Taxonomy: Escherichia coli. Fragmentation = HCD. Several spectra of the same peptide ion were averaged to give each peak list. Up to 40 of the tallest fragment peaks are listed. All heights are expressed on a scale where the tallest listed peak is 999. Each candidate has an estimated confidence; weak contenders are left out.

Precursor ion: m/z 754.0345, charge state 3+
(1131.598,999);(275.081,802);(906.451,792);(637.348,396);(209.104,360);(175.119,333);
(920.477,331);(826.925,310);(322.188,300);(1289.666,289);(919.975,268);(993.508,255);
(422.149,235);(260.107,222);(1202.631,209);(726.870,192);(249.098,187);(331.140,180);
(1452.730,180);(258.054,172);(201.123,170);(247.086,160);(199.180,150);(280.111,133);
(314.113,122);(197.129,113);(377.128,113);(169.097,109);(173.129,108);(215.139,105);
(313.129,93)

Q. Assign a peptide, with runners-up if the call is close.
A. NC[Carbamidomethyl]FSVSLYSAPKPGDMAFIR (prob. 0.99)

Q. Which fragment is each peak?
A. int(AP) at 169.097; int(SL-CO) at 173.129; y1 at 175.119; int(SL) at 201.123; a2 at 247.086; b2-NH3 at 258.054; b2 at 275.081; b3 at 422.149; y5 at 637.348; y13(2+) at 726.870; y15(2+) at 826.925; y8 at 906.451; y17(2+) at 919.975; y17(2+) 13C at 920.477; y18(2+) at 993.508; y10 at 1131.598; y11 at 1202.631; y12 at 1289.666; y13 at 1452.730

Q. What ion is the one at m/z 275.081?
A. m/z 275.081 is labelled b2, which refers to the first 2 residues (NC), charge 1+.

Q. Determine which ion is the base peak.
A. Ion: y10. m/z: 1131.598. Corresponds to the last 10 residues (PKPGDMAFIR), charge 1+.